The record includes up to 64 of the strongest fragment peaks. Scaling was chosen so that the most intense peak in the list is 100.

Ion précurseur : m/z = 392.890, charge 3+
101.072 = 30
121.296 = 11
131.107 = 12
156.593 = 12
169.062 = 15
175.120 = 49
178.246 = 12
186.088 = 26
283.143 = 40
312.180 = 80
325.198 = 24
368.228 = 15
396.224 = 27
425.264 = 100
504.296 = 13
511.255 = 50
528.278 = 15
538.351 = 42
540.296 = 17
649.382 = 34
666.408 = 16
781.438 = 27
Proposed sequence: PGQLDQLLHR (confidence 0.99)
PTMs: none | Calculated monoisotopic mass: 1175.6411 Da | Explained intensity: 88% | Bonds covered: 8 of 9 | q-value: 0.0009 | Taxon: Acididesulfobacillus acetoxydans | Observed mass: 1175.648 Da | Order not shown by the fragments: G2-Q3
Assigned peaks:
101.07 → immonium Q
156.59 → y2++
175.12 → y1+
186.09 → internal GQ
283.14 → b3+
312.18 → y2+
325.20 → y5-NH3++
368.23 → a4+
396.22 → b4+
425.26 → y3+
511.26 → b5+
538.35 → y4+
540.30 → y9++
649.38 → y5-NH3+
666.41 → y5+
781.44 → y6+

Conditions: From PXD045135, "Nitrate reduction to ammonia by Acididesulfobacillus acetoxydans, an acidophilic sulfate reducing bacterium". organism=Acididesulfobacillus acetoxydans. Experimental condition: strain: DSM 29876; material: cells; medium: anoxic basal medium with glycerol and yeast extract; time: mid-exponential phase; treatment: sulfate as electron acceptor (20 mM sulfate). The protease here was trypsin. Fragmentation was carried out by HCD, with Orbitrap Exploris 480 as the instrument.